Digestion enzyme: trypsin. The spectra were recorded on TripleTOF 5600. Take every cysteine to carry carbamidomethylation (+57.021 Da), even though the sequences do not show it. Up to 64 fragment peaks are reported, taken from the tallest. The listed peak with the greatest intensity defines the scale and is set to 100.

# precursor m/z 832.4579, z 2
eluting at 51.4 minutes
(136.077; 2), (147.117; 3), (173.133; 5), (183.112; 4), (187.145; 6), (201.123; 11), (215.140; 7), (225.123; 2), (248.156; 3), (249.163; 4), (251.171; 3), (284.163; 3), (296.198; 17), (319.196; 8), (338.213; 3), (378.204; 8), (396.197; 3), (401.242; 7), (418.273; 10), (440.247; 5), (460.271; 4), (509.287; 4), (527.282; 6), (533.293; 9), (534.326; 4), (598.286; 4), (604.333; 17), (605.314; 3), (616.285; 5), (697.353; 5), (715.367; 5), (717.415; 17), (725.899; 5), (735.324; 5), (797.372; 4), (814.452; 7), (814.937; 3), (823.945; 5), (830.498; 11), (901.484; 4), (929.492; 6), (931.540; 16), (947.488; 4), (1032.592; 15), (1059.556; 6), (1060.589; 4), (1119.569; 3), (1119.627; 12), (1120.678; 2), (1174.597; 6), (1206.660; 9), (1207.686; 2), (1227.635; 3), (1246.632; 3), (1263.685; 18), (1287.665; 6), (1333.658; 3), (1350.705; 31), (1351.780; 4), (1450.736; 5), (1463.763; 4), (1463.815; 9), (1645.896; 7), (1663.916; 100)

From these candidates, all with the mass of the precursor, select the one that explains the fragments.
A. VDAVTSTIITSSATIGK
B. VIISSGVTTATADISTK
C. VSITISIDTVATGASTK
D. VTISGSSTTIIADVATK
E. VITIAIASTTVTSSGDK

Final answer: D, VTISGSSTTIIADVATK.

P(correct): 99%
Peaks accounted for: b2-H2O at 183.112 | int. TI-CO at 187.145 | b2 at 201.123 | int. TI at 215.140 | y2 at 248.156 | b3-H2O at 296.198 | y3 at 319.196 | b4 at 401.242 | y4 at 418.273 | b5-H2O at 440.247 | b6-H2O at 527.282 | y5 at 533.293 | y6 at 604.333 | b8-H2O at 715.367 | y7 at 717.415 | prec-NH3(2+) at 823.945 | y8 at 830.498 | b10-H2O at 929.492 | y9 at 931.540 | b10 at 947.488 | y10 at 1032.592 | b11 at 1060.589 | y11 at 1119.627 | y12 at 1206.660 | b13 at 1246.632 | y13 at 1263.685 | y14 at 1350.705 | y15 at 1463.815 | prec at 1663.916